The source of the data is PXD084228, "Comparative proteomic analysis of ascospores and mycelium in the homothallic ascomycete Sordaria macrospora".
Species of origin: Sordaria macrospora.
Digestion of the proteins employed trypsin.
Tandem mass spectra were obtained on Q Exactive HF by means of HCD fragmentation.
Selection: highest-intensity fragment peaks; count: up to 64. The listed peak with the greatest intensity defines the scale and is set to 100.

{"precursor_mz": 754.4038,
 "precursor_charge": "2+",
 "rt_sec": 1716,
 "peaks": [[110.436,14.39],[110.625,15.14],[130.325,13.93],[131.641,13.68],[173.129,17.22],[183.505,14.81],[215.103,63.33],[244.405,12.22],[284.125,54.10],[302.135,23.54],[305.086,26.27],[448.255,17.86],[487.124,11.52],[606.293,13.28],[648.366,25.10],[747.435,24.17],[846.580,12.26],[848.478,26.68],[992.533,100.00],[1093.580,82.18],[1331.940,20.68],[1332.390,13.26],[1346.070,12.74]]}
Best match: VDSLTGSTVTVTTAR (near certain, 99%)
Precursor error: +2.7 ppm
Matched intensity: 66%
Bond coverage: 8 of 14
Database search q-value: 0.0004
Protein match: DUF6314 domain-containing protein (SMACR_01467, A0A8S8ZS00)
Protein positions: 289-303
Organism: Sordaria macrospora
Measured neutral mass: 1506.793 Da
Ion assignments:
  992.533 y10
  1093.580 y11
  215.103 b2
  284.125 b3-H2O
  848.478 y8
  648.366 y6
  747.435 y7
  302.135 b3
  448.255 y4